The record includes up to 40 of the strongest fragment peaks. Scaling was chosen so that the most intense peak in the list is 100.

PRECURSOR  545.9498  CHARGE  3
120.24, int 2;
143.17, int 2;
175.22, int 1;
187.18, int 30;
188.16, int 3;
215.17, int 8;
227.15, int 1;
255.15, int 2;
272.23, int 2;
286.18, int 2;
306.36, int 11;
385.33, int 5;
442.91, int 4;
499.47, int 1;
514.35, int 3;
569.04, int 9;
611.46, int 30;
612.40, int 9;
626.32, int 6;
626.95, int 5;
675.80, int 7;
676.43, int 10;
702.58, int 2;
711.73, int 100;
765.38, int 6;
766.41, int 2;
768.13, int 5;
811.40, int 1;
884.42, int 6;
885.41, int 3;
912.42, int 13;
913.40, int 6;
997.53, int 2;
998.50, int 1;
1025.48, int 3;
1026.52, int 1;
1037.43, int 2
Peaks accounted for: 272.23 y2; 514.35 y4; 611.46 y5; 306.36 y5 2+; 675.80 y11 2+; 711.73 y12 2+; 768.13 y13 2+; 215.17 b2; 286.18 b3; 765.38 b7; 912.42 b8; 1025.48 b9; 187.18 a2; 120.24 Imm-F; 612.40 y5 M+1; 766.41 b7 M+1; 913.40 b8 M+1; 1026.52 b9 M+1
Call: TLAVDENFLPELPR + a sodium ion in place of a proton (+21.982 Da) (site open)
Estimated probability: 0.90
Other contenders: -
Organism: Homo sapiens | Observed mass: 1634.828 Da

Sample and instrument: Origin (species): Homo sapiens. Recorded for this sample: strain: HEK293T; material: cells; treatment: biotin; extract: streptavidin pull-down of biotinylated proteins. Digestion enzyme: trypsin. Recorded with HCD fragmentation (instrument: Orbitrap Fusion). The fragment scans are low resolution (about ±0.5 m/z).